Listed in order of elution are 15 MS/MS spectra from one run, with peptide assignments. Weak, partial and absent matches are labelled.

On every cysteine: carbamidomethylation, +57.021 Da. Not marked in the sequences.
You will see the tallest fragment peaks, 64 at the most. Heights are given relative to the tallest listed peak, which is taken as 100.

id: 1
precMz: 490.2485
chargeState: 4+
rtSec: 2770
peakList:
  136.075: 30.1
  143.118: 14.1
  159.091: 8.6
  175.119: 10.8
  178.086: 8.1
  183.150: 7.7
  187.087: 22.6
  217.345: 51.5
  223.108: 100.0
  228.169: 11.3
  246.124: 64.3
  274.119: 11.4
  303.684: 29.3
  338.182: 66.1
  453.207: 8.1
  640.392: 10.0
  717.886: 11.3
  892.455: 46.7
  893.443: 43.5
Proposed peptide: SWSYGEVKKPETIN(+0.98)YR
Assignment confidence: 85%
Alternative assignments: nothing close
Share of listed intensity explained: 48%
Bond coverage: 6 of 15
Species: Streptococcus mutans
Precursor neutral mass: 1956.965 Da
Order not shown by the fragments: S1-W2, S3-Y4, G5-K9, P10-I13
Peaks accounted for:
136.075: imm. Y
159.091: imm. W
175.119: y1
228.169: int. VK
246.124: a2
274.119: b2
338.182: y2
453.207: y3
717.886: y12++
893.443: y7

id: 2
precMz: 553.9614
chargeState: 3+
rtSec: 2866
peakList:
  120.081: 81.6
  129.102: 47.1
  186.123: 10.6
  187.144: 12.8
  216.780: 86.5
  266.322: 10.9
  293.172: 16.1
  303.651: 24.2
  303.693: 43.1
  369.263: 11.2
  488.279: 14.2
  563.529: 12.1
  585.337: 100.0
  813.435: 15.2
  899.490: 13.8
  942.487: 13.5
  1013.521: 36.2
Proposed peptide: VGFGTGKAQ(+0.98)EVPEAIR
Assignment confidence: 60%
Alternative assignments: nothing close
Precursor neutral mass: 1658.862 Da
Peaks accounted for:
120.081: imm. F
129.102: a2
186.123: int. GK
293.172: y5++
488.279: y4
585.337: y5
813.435: y7
942.487: y8
1013.521: y9

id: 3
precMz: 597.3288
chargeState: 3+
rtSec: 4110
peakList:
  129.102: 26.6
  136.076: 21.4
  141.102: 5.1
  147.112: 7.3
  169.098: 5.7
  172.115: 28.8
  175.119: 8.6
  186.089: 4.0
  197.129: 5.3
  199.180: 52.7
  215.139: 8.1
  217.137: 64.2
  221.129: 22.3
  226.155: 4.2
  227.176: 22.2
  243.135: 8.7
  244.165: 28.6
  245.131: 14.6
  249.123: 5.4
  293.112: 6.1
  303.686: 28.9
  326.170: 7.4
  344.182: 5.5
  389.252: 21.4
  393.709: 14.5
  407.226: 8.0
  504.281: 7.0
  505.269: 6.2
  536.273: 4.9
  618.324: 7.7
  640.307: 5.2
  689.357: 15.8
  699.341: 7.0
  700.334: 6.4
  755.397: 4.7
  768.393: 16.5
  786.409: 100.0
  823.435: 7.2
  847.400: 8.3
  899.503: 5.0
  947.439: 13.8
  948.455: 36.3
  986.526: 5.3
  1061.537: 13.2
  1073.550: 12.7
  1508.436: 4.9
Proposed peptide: LILETFSSIPANN(+0.98)GGKK
Assignment confidence: 98%
Alternative assignments: nothing close
Share of listed intensity explained: 43%
Bond coverage: 10 of 16
Species: Streptococcus mutans
Precursor neutral mass: 1788.965 Da
Order not shown by the fragments: L3-F6, G14-K16
Peaks accounted for:
129.102: y1-H2O
147.112: y1
199.180: a2
227.176: b2
326.170: int. LET-H2O
344.182: int. LET
389.252: y4
393.709: y8++
504.281: y5
618.324: y6
689.357: y7
786.409: y8
899.503: y9
986.526: y10
1073.550: y11

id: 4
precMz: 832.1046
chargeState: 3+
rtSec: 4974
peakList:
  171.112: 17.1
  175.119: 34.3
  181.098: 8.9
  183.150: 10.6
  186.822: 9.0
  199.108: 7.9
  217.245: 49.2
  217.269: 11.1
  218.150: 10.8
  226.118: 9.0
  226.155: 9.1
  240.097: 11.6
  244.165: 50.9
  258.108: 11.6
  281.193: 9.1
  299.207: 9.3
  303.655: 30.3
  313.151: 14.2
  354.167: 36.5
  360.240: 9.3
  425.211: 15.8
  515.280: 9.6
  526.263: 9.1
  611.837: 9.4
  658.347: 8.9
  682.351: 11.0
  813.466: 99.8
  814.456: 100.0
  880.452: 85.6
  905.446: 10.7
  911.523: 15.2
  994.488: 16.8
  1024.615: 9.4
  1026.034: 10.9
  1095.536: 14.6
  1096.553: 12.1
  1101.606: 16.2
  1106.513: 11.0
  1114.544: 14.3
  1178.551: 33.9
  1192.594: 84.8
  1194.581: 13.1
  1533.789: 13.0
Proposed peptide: EGEALKAVILNYPTNPTGVTYSR as its M+1 isotope
Assignment confidence: 85%
Alternative assignments: nothing close
Share of listed intensity explained: 36%
Bond coverage: 10 of 22
Species: Streptococcus mutans
Precursor neutral mass: 2493.292 Da (M+1 peak)
Order not shown by the fragments: E1-I9, N11-Y12, P16-T17, G18-V19, Y21-S22
Peaks accounted for:
175.119: y1
240.097: int. GEA-H2O
258.108: int. GEA
299.207: int. KAV
313.151: int. PTN
425.211: y3
526.263: y4
682.351: y6
880.452: y8
911.523: b9
994.488: y9
1024.615: b10
1026.034: b20-H2O++
1095.536: y10
1192.594: y11

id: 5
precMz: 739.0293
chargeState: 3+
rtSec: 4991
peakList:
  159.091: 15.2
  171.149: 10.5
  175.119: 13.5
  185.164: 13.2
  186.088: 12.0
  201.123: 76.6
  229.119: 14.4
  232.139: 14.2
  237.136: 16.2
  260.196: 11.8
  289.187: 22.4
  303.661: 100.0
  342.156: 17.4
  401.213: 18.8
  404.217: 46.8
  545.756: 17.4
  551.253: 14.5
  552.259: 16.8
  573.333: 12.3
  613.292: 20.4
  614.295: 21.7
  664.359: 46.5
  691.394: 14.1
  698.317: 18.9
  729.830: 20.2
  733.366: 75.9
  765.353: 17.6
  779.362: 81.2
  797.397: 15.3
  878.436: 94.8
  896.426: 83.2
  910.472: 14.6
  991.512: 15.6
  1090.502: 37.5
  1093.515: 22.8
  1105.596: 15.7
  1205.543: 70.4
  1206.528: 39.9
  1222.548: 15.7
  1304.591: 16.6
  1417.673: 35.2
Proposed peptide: DLQGFHVLVN(+0.98)GHYCEIVGR as its M+1 isotope
Assignment confidence: 90%
Alternative assignments: nothing close
Share of listed intensity explained: 52%
Bond coverage: 11 of 18
Species: Streptococcus mutans
Precursor neutral mass: 2214.066 Da (M+1 peak)
Order not shown by the fragments: D1-L2, Q3-H6, G11-H12, E15-V17
Peaks accounted for:
175.119: y1
186.088: int. QG
201.123: a2
229.119: b2
232.139: y2
237.136: int. HV
342.156: int. GFH
545.756: y9++
573.333: y5
698.317: b6
733.366: y6
797.397: b7
878.436: y7-H2O
896.426: y7
910.472: b8
1090.502: y9
1205.543: y10
1304.591: y11
1417.673: y12

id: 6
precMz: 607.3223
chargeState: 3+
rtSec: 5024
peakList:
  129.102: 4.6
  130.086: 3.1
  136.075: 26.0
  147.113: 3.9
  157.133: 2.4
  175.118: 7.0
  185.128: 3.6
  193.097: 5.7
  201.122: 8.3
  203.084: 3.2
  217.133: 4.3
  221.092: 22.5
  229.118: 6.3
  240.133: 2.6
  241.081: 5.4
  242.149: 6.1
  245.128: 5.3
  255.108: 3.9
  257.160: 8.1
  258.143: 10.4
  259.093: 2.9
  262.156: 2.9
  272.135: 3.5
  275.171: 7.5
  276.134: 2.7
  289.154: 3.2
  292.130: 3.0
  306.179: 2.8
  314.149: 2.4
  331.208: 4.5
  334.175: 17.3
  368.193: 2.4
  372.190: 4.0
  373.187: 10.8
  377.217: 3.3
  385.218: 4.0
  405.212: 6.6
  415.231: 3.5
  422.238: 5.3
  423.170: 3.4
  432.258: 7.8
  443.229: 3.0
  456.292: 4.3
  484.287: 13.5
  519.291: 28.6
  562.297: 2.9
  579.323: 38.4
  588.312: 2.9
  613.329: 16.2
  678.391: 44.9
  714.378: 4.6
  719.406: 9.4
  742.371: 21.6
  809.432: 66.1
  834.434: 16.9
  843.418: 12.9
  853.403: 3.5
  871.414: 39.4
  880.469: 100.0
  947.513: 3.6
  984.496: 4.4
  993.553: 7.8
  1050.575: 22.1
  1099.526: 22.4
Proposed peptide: DRLVEEELDLSPFQK as its M+2 isotope
Assignment confidence: 90%
Alternative assignments: nothing close
Share of listed intensity explained: 38%
Bond coverage: 12 of 14
Species: Streptococcus mutans
Precursor neutral mass: 1818.945 Da (M+2 peak)
Order not shown by the fragments: D1-R2, L10-S11
Peaks accounted for:
129.102: y1-H2O
130.086: y1-NH3
147.113: y1
255.108: b2-NH3
257.160: y2-H2O
258.143: y2-NH3
272.135: b2
275.171: y2
368.193: b3-NH3
373.187: int. PFQ
385.218: b3
405.212: y3-NH3
422.238: y3
456.292: a4
484.287: b4
519.291: y4
588.312: y5-H2O
613.329: b5
714.378: a6
719.406: y6
742.371: b6
834.434: y7
843.418: a7
853.403: b7-H2O
871.414: b7
947.513: y8
984.496: b8
1099.526: b9

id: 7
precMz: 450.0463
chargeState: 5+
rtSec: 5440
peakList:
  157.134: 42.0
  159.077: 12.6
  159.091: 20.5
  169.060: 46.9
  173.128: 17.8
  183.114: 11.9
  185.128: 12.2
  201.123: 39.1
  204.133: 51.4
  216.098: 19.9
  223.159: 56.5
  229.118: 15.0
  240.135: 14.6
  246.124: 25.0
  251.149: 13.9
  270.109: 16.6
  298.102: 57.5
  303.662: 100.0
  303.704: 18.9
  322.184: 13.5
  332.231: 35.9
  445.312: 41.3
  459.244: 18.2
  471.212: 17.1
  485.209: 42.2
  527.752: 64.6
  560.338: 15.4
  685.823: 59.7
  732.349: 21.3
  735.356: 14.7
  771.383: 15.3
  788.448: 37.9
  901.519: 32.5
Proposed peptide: EGEAISWHLAHILDLDLKGK as its M+1 isotope
Assignment confidence: 90%
Alternative assignments: nothing close
Share of listed intensity explained: 40%
Bond coverage: 5 of 19
Species: Streptococcus mutans
Precursor neutral mass: 2245.195 Da (M+1 peak)
Order not shown by the fragments: E1-L13, D14-L15, G19-K20
Peaks accounted for:
159.077: a2
159.091: imm. W
169.060: b2-H2O
204.133: y2
223.159: y4++
298.102: b3-H2O
322.184: int. HLA
332.231: y3
445.312: y4
459.244: int. HLAH
560.338: y5
788.448: y7

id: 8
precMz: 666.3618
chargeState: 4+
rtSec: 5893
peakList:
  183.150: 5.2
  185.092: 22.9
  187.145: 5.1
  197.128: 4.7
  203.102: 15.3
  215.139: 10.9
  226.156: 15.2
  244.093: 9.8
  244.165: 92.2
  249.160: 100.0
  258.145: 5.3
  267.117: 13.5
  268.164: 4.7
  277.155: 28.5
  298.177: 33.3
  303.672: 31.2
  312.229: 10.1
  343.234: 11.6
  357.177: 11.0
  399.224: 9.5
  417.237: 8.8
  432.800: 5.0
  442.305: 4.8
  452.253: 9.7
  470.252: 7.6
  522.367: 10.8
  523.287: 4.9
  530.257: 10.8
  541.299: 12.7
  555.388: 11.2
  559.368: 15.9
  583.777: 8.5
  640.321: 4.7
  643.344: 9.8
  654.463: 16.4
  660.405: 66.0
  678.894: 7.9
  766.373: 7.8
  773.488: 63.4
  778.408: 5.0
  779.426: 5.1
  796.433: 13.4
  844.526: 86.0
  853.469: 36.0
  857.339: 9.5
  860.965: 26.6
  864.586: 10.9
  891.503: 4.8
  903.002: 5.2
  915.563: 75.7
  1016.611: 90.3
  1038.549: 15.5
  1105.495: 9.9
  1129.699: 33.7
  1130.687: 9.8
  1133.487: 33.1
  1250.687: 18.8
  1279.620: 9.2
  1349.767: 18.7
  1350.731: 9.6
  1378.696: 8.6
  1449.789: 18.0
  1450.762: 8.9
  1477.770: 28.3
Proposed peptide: NKEASIQSVN(+0.98)GAIVNALRPFLYEK
Assignment confidence: 85%
Alternative assignments: nothing close
Share of listed intensity explained: 10%
Bond coverage: 7 of 23
Species: Streptococcus mutans
Precursor neutral mass: 2661.418 Da
Order not shown by the fragments: N1-S5, Q7-S8, N10-I13, N15-R18, P19-K24
Peaks accounted for:
258.145: y2-H2O
470.252: b9-H2O++
530.257: b5
643.344: b6
778.408: y6-H2O
796.433: y6
853.469: y15++
903.002: y16++
1250.687: y10
1349.767: y11

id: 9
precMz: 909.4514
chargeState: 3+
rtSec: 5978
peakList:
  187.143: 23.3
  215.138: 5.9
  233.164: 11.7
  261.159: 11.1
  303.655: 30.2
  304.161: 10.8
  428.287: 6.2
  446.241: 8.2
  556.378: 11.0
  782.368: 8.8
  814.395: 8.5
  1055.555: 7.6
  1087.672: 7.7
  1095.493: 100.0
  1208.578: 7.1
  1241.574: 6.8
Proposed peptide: SKGNAEINLQIDAYLPTDYISDER as its M+1 isotope
Assignment confidence: 90%
Alternative assignments: nothing close
Share of listed intensity explained: 51%
Bond coverage: 5 of 23
Species: Streptococcus mutans
Precursor neutral mass: 2725.332 Da (M+1 peak)
Order not shown by the fragments: S1-Q10, I11-Y14, P16-D18, Y19-D22, E23-R24
Peaks accounted for:
304.161: y2
782.368: y6
1055.555: b10
1095.493: y9
1208.578: y10

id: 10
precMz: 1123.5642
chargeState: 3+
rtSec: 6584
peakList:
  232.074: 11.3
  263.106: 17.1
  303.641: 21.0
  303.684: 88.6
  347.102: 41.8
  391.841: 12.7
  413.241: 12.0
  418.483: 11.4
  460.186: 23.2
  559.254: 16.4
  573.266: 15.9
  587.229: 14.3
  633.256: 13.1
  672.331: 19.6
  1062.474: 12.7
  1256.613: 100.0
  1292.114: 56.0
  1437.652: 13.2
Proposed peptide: VLCADLLAPEGYGEIIGGSERETDYNTLLAK as its M+1 isotope
Assignment confidence: 60%
Alternative assignments: nothing close
Precursor neutral mass: 3367.671 Da (M+1 peak)
Peaks accounted for:
347.102: int. CAD
413.241: int. ADLL
460.186: int. LCAD
559.254: b5
633.256: int. PEGYGE
672.331: b6
1256.613: y23++
1292.114: y24++

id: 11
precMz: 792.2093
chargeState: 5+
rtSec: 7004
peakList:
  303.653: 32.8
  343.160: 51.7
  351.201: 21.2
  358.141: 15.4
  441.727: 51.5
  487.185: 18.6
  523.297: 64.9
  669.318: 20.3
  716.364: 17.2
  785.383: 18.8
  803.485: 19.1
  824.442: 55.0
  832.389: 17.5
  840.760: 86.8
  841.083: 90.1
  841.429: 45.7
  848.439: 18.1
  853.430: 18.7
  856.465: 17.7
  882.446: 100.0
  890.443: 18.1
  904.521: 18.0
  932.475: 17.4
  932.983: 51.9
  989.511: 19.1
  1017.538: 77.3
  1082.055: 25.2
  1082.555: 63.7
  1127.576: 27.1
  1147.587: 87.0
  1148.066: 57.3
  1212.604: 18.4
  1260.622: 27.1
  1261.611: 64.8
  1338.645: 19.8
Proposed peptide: IDKYSAILGSAIGFPEMEGLTDTRPLANLPFDGKYR as its M+1 isotope
Assignment confidence: 80%
Alternative assignments: nothing close
Precursor neutral mass: 3956.010 Da (M+1 peak)
Peaks accounted for:
358.141: int. PEM
441.727: y7++
487.185: int. PEME
523.297: y4
785.383: y6
824.442: y14++
840.760: y22+++
882.446: y7
904.521: b8
932.475: y16++
932.983: y16++ 13C
1017.538: y18++
1082.055: y19++
1082.555: y19++ 13C
1147.587: y20++
1260.622: y22++

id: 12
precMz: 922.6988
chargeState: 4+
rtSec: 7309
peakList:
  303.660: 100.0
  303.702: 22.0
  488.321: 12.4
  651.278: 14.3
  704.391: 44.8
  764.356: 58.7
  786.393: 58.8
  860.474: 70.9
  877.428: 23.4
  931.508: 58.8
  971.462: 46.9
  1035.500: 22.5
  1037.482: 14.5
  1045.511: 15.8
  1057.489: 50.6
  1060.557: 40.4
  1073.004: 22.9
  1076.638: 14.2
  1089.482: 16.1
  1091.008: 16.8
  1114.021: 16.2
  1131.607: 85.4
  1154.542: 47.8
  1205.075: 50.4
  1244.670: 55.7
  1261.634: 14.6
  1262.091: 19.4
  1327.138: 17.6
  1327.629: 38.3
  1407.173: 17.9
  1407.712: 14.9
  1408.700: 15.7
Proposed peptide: HPETGEIIASPDTLITEDMAHYIAEAGVSEVTIR, carrying a sodium ion in place of a proton (+21.982 Da) at an undetermined site
Assignment confidence: 40%
Alternative assignments: nothing close
Precursor neutral mass: 3686.766 Da
Peaks accounted for:
488.321: y4
651.278: b6
704.391: y6
764.356: b7
860.474: y8
877.428: b8
931.508: y9
971.462: b18++
1035.500: b10
1057.489: y19++
1060.557: y10
1114.021: y20++
1131.607: y11
1244.670: y12
1327.138: y24++
1327.629: y24++ 13C
1407.712: y13

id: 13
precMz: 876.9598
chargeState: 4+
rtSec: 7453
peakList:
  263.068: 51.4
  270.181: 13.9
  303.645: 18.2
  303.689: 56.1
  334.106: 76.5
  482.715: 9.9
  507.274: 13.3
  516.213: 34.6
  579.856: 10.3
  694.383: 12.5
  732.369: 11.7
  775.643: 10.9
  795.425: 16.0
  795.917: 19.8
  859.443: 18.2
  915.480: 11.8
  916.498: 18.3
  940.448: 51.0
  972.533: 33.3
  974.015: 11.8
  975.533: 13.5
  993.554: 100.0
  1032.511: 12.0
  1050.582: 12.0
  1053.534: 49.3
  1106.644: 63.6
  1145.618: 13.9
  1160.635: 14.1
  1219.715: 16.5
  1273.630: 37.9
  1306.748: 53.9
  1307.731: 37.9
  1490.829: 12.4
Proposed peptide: TSVHGVLMDIYGMGVLIQGDSGIGKSETGLELVK as its M+1 isotope
Assignment confidence: 90%
Alternative assignments: nothing close
Share of listed intensity explained: 29%
Bond coverage: 10 of 33
Species: Streptococcus mutans
Precursor neutral mass: 3503.810 Da (M+1 peak)
Order not shown by the fragments: T1-L7, M8-D9, Y11-G12, G14-V15, G19-I23, G24-K25, S26-K34
Peaks accounted for:
270.181: int. GVL
694.383: b7
795.425: y16++
859.443: y17++
940.448: b9
972.533: y19++
975.533: y9
1050.582: y21++
1053.534: b10
1160.635: y11
1273.630: b12

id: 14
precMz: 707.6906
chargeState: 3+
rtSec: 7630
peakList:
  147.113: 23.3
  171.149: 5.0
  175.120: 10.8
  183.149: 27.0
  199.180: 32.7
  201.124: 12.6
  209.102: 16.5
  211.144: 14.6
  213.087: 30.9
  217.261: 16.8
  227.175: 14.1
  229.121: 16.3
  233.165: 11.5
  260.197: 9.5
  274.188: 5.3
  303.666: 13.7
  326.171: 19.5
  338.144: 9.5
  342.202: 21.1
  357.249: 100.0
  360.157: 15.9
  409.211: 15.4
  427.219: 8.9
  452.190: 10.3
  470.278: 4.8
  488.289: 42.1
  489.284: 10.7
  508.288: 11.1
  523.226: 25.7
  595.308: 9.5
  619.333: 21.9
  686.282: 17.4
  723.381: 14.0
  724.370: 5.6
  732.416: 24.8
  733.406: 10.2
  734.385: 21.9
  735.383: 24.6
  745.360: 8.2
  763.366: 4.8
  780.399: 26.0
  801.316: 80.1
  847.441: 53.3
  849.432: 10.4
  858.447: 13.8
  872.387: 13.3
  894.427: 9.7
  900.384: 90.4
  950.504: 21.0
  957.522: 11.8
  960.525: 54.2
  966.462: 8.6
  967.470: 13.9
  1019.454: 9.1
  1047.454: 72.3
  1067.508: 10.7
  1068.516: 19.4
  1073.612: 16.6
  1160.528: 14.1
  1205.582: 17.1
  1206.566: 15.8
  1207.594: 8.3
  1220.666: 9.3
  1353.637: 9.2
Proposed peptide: AHENAYDVFILDIMMPIK as its M+1 isotope
Assignment confidence: 99%
Alternative assignments: nothing close
Share of listed intensity explained: 64%
Bond coverage: 16 of 17
Species: Streptococcus mutans
Precursor neutral mass: 2120.050 Da (M+1 peak)
Order not shown by the fragments: A1-H2
Peaks accounted for:
147.113: y1
183.149: int. PI-CO
199.180: int. IL-CO
209.102: b2
211.144: int. PI
227.175: int. IL
260.197: y2
338.144: b3
342.202: int. ILD
357.249: y3
360.157: int. DIM
452.190: b4
470.278: y4-H2O
488.289: y4
523.226: b5
619.333: y5
686.282: b6
732.416: y6
801.316: b7
847.441: y7
872.387: a8
900.384: b8
960.525: y8
1019.454: a9
1047.454: b9
1073.612: y9
1160.528: b10
1220.666: y10

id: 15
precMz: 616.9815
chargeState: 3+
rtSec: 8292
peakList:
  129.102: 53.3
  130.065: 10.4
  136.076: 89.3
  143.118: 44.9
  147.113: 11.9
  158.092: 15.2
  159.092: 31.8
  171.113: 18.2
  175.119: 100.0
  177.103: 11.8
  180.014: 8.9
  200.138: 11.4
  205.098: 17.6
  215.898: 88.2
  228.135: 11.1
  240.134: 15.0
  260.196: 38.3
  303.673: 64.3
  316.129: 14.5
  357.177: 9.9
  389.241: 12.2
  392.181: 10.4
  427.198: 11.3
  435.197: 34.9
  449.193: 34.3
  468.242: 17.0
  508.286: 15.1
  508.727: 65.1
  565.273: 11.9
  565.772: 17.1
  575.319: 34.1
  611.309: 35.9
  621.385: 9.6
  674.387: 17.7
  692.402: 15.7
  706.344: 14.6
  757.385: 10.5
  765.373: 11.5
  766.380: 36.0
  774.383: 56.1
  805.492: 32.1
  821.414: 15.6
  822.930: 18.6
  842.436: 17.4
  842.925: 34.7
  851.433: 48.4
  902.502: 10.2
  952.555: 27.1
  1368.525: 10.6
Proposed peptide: FGLEQGLNFIAISFVR with a calcium ion in place of two protons (+37.947 Da) (unlocalised)
Assignment confidence: 90%
Alternative assignments: nothing close
Species: Streptococcus mutans
Precursor neutral mass: 1847.923 Da
Peaks accounted for:
158.092: y1-NH3
175.119: y1
177.103: a2
205.098: b2
508.286: y4
611.309: precursor-NH3+++
674.387: y6-H2O
692.402: y6
757.385: y13-H2O++
766.380: y13++
805.492: y7
822.930: y14++
842.436: y15-H2O++
842.925: y15-NH3++
851.433: y15++
952.555: y8

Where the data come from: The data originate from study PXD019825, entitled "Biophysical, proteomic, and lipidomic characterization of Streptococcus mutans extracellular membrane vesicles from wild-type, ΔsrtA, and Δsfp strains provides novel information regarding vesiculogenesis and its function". Organism of origin: Streptococcus mutans serotype C. Recorded for this sample: material: cytoplasmic membrane; medium: Terleckyj defined medium; genotype: wild type. The enzyme used for digestion was trypsin. Mass spectrometer: Q Exactive HF.